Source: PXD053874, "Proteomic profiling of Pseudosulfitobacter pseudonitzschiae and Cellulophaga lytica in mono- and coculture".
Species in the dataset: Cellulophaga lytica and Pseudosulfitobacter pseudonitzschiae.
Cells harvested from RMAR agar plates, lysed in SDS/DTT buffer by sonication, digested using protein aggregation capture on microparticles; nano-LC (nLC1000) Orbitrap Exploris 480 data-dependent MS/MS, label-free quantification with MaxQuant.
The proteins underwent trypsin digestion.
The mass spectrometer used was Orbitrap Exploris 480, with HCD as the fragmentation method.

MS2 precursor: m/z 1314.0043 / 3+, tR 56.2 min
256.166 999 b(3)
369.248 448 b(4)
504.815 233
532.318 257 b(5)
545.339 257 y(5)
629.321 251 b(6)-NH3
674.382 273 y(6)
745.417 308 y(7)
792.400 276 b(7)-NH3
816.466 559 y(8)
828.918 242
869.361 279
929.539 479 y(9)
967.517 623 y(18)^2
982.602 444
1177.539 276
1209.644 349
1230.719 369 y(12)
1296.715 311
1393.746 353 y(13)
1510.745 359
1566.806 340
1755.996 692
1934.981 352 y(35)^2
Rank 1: AAILYNYIDEEIDNAIANPTDNLYSTLLAAEVNGKK (0.90)
PTMs: none; Chemical formula: C175H275N43O60; Theoretical neutral mass: 3938.9789 Da; Explained intensity: 62%; Bonds covered: 12 of 35; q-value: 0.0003; From protein: Linalool 8-monooxygenase (Celly_2485, F0RI21); Residues: 169-204; Neutral mass: 3938.991 Da; Order not fixed by the main ion series: A2-I3, N6-N18, P19-L23, S25-L27, V32-K36